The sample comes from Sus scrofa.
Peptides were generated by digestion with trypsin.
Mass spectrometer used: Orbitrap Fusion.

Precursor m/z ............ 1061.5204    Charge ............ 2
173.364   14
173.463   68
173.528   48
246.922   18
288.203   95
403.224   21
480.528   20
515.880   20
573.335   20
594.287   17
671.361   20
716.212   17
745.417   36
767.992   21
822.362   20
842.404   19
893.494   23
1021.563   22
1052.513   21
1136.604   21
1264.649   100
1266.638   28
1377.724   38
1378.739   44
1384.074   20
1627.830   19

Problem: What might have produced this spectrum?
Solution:
* TTYESYLGADYITAVAN(deam)LR	99%

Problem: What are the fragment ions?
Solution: y12 (1264.649); y2 (288.203); y13 M+1 (1378.739); y13 (1377.724); y7 (745.417); y9 (1021.563); p-H2O^2 (1052.513); y10 (1136.604); y3 (403.224); y5 (573.335); y15 (1627.830)

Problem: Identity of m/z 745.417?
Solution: m/z 745.417 is y7: the last 7 residues (TAVANLR), charge 1+.

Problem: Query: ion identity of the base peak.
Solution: You are looking at y12 at m/z 1264.649, which corresponds to the last 12 residues (GADYITAVANLR), charge 1+.

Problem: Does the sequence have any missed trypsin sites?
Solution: No, none.

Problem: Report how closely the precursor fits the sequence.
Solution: Since the calculated m/z is 1061.5206, the error works out to -0.2 ppm.